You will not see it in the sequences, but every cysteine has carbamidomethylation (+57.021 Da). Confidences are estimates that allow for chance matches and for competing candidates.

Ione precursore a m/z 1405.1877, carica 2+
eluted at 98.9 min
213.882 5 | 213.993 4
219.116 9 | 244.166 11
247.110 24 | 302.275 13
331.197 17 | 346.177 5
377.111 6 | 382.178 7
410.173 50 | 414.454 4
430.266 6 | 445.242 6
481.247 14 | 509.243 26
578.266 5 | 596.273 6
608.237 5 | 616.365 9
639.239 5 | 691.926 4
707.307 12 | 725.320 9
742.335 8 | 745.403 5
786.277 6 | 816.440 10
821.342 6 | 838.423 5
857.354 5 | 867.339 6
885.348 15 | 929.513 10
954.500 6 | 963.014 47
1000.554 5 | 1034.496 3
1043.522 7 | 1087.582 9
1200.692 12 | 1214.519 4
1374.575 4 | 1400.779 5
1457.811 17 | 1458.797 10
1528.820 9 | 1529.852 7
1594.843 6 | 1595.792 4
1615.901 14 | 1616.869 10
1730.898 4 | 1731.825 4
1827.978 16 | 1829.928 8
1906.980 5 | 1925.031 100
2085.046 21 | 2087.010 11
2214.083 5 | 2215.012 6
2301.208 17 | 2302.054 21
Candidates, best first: {"M[+15.9949]VYVSECPPDSAGTVLSALAESVVSPK": "99%"}
Modified residues: oxidation on M1; Error: +1.7 ppm; Cleavages seen: 21 of 26
Ions assigned: y20 = 1925.031 | b3 = 410.173 | y20 2+ = 963.014 | b4 = 509.243 | b2 = 247.110 | y21 = 2085.046 | y3 = 331.197 | y15 = 1457.811 | y19 = 1827.978 | b7 = 885.348 | a4 = 481.247 | y17 = 1615.901 | b6-H2O = 707.307 | y12 = 1200.692 | y2 = 244.166 | y9 = 929.513 | y8 = 816.440 | y11 = 1087.582 | b6 = 725.320 | y6 = 616.365 | a2 = 219.116 | a3 = 382.178 | b7-H2O = 867.339 | b5 = 596.273 | int. SEC = 377.111 | b4-CH4SO = 445.242 | y4 = 430.266 | y20-NH3 2+ = 954.500 | b5-H2O = 578.266 | b3-CH4SO = 346.177 | y7 = 745.403 | y20-H2O = 1906.980 | y10 = 1000.554 | y14 = 1400.779 | a7 = 857.354 | y22 = 2214.083 | y18 = 1730.898

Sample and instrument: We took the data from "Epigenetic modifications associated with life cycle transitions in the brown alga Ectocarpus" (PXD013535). This sample is of Ectocarpus siliculosus origin. Experimental condition: strain: Ec32; material: histones from isolated nuclei; extract: acid-extracted histones, SDS-PAGE gel band, protease digest. Digestion enzyme: trypsin. Precursors were fragmented using HCD; instrument: Q Exactive HF-X.